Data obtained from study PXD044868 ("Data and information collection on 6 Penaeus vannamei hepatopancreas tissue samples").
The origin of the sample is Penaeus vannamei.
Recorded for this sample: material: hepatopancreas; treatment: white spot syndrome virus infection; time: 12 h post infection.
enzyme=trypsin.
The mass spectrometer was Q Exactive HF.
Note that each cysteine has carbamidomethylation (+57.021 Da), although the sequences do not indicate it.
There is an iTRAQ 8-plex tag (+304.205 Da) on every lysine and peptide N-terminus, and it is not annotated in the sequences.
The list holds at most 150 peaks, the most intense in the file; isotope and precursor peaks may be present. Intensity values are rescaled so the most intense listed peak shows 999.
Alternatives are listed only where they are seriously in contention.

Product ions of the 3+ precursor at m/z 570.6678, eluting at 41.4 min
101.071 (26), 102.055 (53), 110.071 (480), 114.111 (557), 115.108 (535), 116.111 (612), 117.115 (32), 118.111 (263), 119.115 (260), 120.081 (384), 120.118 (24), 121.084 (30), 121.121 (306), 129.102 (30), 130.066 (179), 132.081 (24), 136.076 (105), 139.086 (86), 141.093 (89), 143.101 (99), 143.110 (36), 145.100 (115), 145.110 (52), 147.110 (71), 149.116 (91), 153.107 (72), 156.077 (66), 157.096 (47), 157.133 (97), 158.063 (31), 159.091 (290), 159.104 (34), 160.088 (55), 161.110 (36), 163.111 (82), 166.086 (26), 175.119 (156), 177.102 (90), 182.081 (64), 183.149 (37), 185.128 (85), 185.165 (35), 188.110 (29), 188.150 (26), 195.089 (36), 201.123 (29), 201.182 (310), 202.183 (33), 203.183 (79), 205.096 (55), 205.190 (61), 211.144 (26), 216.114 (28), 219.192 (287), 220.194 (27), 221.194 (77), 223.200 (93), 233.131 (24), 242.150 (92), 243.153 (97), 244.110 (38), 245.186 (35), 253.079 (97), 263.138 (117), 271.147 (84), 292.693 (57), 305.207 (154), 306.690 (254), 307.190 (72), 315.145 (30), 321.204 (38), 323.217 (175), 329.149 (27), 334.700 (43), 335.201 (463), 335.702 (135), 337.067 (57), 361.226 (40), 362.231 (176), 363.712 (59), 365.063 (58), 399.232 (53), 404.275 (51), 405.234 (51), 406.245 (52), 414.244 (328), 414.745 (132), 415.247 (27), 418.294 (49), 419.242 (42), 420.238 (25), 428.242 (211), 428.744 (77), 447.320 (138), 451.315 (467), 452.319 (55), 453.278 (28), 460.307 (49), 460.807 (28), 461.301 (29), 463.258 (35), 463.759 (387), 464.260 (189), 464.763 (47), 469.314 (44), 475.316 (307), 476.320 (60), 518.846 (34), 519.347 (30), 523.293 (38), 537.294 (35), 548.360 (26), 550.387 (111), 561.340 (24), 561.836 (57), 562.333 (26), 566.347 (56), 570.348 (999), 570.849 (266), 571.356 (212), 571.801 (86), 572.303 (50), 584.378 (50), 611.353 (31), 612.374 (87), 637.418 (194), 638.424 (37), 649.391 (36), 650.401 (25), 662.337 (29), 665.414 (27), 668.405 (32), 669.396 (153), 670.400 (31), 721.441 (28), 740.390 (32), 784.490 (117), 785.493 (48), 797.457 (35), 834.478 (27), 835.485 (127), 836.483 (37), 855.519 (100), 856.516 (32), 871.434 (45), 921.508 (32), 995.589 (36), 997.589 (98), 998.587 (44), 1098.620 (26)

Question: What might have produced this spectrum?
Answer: GLHGWAFSVK 0.99

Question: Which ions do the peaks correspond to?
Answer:
110.07 → immonium H
114.11 → reporter ion
115.11 → reporter ion
116.11 → reporter ion
117.12 → reporter ion
118.11 → reporter ion
119.12 → reporter ion
120.12 → reporter ion
121.12 → reporter ion
159.09 → immonium W
195.09 → HG internal
306.69 → b3^2+
307.19 → b3^2+ isotope
315.15 → GWA internal
335.20 → b4^2+
335.70 → b4^2+ isotope
362.23 → b1
428.24 → b5^2+
428.74 → b5^2+ isotope
447.32 → a2
451.32 → y1
452.32 → y1 isotope
463.76 → b6^2+
464.26 → b6^2+ isotope
464.76 → b6^2+ 2nd isotope
475.32 → b2
476.32 → b2 isotope
537.29 → b7^2+
550.39 → y2
584.38 → a3
612.37 → b3
637.42 → y3
638.42 → y3 isotope
669.40 → b4
670.40 → b4 isotope
784.49 → y4
785.49 → y4 isotope
855.52 → y5
856.52 → y5 isotope
1098.62 → y7

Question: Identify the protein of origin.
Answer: Elongation factor 2 (C7M84_017234, A0A423SKS4), residues 222 to 231; it is shared, with other genes numbering 2.

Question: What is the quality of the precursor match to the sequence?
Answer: A theoretical m/z of 570.6698 puts the error at -3.4 ppm.

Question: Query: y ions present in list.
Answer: y1, y2, y3, y4, y5 and y7.